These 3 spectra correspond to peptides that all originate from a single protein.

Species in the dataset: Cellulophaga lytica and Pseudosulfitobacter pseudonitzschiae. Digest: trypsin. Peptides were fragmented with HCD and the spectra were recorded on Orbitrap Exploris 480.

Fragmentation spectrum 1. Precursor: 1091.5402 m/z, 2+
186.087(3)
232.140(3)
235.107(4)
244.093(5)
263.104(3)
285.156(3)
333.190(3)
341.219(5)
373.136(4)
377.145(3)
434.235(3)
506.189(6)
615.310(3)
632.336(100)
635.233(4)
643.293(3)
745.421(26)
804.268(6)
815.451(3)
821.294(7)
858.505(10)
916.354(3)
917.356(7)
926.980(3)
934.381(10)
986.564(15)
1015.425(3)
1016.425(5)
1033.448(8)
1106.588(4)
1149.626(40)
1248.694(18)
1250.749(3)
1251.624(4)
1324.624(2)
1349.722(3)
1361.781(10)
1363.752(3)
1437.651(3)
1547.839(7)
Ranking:
1) DFNEEGELVYQIIPTTTGR	0.99
Peak identities: [(232.14, "y2"), (333.19, "y3"), (434.24, "y4"), (632.34, "y6"), (745.42, "y7"), (858.51, "y8"), (986.56, "y9"), (1149.63, "y10"), (1248.69, "y11"), (1361.78, "y12"), (1547.84, "y14"), (263.10, "b2"), (377.15, "b3"), (506.19, "b4"), (635.23, "b5"), (821.29, "b7"), (934.38, "b8"), (1033.45, "b9"), (1437.65, "b12"), (615.31, "y6-NH3"), (804.27, "b7-NH3"), (917.36, "b8-NH3"), (1016.43, "b9-NH3"), (235.11, "a2"), (244.09, "NE internal"), (373.14, "NEE internal")]

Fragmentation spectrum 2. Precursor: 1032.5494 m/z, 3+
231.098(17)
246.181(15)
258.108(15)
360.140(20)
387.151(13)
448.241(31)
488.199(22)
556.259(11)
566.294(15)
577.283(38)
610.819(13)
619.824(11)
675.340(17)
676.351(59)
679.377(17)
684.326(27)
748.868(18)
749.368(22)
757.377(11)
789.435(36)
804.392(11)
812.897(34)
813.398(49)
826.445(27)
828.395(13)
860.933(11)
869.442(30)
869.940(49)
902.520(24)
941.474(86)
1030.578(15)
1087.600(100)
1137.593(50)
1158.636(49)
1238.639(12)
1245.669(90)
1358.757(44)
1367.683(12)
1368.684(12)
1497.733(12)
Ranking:
1) ISLHDLFDPVTEEQLLSAGQLIVESDVK	0.99
Peak identities: [(246.18, "y2"), (448.24, "y4"), (577.28, "y5"), (676.35, "y6"), (789.44, "y7"), (902.52, "y8"), (1030.58, "y9"), (1087.60, "y10"), (1158.64, "y11"), (1245.67, "y12"), (1358.76, "y13"), (566.29, "b5"), (679.38, "b6"), (826.45, "b7"), (941.47, "b8"), (1137.59, "b10"), (1238.64, "b11"), (619.82, "b11++"), (1367.68, "b12"), (748.87, "b13++"), (812.90, "b14++"), (869.44, "b15++"), (610.82, "b11-H2O++"), (675.34, "b12-H2O++"), (860.93, "b15-NH3++"), (231.10, "TE internal"), (258.11, "EQ internal"), (360.14, "TEE internal"), (387.15, "EEQ internal"), (488.20, "TEEQ internal"), (556.26, "PVTEE internal"), (749.37, "b13++ isotope"), (813.40, "b14++ isotope"), (869.94, "b15++ isotope"), (1368.68, "b12 isotope")]

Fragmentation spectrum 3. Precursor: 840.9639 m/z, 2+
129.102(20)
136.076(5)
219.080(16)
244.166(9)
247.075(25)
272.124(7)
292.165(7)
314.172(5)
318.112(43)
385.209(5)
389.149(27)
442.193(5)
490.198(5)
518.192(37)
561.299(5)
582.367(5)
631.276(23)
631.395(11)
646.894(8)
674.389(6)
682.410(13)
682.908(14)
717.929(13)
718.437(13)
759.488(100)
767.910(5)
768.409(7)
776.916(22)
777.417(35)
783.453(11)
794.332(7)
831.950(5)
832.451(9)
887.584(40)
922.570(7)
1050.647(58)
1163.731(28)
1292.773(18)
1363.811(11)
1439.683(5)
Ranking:
1) DMAAELYKPFVIRK	0.99
Peak identities: [(759.49, "y6"), (887.58, "y7"), (1050.65, "y8"), (1163.73, "y9"), (582.37, "y9++"), (1292.77, "y10"), (646.89, "y10++"), (1363.81, "y11"), (682.41, "y11++"), (717.93, "y12++"), (783.45, "y13++"), (247.08, "b2"), (318.11, "b3"), (389.15, "b4"), (518.19, "b5"), (631.28, "b6"), (794.33, "b7"), (767.91, "b13++"), (129.10, "y1-H2O"), (219.08, "a2"), (490.20, "a5"), (831.95, "parent-H2O++"), (832.45, "parent-NH3++"), (272.12, "AAE internal"), (292.17, "YK internal"), (314.17, "AEL internal"), (385.21, "AAEL internal"), (136.08, "Imm-Y"), (682.91, "y11++ isotope"), (718.44, "y12++ isotope"), (768.41, "b13++ isotope")]

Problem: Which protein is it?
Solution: DNA-directed RNA polymerase subunit beta' (rpoC, F0RA29, Cellulophaga lytica).

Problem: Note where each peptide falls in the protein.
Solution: DMAAELYKPFVIRK (388-401), DFNEEGELVYQIIPTTTGR (576-594), ISLHDLFDPVTEEQLLSAGQLIVESDVK (854-881).

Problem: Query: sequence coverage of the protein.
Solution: 4% of the protein: 61 of 1432 residues.